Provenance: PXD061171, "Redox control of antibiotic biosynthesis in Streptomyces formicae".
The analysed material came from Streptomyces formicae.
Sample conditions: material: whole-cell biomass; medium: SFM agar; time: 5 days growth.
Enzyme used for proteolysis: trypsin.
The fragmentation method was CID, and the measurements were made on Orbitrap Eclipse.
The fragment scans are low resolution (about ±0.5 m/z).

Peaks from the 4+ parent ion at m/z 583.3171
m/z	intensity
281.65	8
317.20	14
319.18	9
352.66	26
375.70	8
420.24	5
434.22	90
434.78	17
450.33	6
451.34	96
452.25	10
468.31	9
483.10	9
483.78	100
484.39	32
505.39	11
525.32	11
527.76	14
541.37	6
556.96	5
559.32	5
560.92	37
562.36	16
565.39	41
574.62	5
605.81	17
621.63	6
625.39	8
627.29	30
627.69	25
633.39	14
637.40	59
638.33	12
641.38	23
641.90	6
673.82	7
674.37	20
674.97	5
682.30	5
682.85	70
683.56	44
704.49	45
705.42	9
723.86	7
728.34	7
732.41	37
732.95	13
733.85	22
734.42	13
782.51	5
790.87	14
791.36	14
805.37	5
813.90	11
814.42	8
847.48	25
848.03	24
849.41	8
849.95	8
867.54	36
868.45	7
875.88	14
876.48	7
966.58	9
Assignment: (+304.21)-TVQAYVDEANANLGEK(+304.21)
Certainty: very strong
Mods: a TMTpro tag on the N-terminus and a TMTpro tag on K16 | Monoisotopic mass: 2329.2411 Da | Precursor error: -0.8 ppm | Share of listed intensity explained: 49% | Cleavages seen: 14 of 15 | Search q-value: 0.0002 | Protein: Elongation factor Ts (tsf, A0A291QGI1) | Species: Streptomyces formicae | Neutral mass: 2329.239 Da
Ions assigned: {"451.34": "y1 +K(+304.21)", "637.40": "y3 +GE", "319.18": "y3^2", "468.31": "y6^2 +ANL", "525.32": "y7^2 +N", "560.92": "y8^2 +A", "625.39": "y9^2 +E", "682.85": "y10^2 +D", "732.41": "y11^2 +V", "813.90": "y12^2 +Y", "505.39": "b2 +(+304.21)-TV", "633.39": "b3 +Q", "704.49": "b4 +A", "867.54": "b5 +Y", "966.58": "b6 +V", "605.81": "b8^2 +DE", "641.38": "b9^2 +A", "733.85": "b11^2 +NA", "791.36": "b12^2 +N", "875.88": "b14^2 +LG", "562.36": "y2-H2O", "847.48": "b13^2 or y5-NH3", "452.25": "y1 M+1", "638.33": "y3 M+1", "705.42": "b4 M+1", "868.45": "b5 M+1"}